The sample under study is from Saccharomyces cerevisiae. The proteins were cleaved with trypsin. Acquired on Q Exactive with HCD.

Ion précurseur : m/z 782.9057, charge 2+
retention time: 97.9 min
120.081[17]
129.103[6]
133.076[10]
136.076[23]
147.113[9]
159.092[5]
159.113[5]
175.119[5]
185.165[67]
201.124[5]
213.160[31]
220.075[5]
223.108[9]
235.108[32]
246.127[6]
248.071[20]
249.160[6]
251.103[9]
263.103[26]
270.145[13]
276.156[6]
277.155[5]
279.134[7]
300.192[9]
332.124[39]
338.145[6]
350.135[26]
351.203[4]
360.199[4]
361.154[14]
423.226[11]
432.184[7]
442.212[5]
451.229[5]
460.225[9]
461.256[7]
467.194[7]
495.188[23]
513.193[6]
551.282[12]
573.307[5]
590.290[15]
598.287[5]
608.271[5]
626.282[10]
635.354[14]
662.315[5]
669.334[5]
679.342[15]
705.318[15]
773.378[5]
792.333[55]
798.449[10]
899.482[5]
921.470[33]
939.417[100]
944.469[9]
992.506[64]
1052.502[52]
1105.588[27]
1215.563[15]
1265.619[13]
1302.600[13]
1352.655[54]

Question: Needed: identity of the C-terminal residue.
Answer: That is lysine (K).

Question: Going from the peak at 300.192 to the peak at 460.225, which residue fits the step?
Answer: The residue mass of cysteine (C) with carbamidomethylation is 160.031, which matches the gap of 160.033.

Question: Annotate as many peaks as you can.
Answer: y1 +K at 147.113; y2 +E at 276.156; y3 +F at 423.226; y4 +Q at 551.282; y5 +Q at 679.342; y7 +EL at 921.470; y8 +A at 992.506; y9 +L at 1105.588; y10 +C[Carbamidomethyl] at 1265.619; y11 +S at 1352.655; b2 +VI at 213.160; b3 +S at 300.192; b4 +C[Carbamidomethyl] at 460.225; b5 +L at 573.307; y1-H2O at 129.103; y5-NH3 at 662.315; b4-H2O at 442.212; a2 at 185.165; internal ISC[Carbamidomethyl] at 361.154; imm(F) at 120.081

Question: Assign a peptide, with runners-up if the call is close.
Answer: VISC[Carbamidomethyl]LAELQQFEK - 99%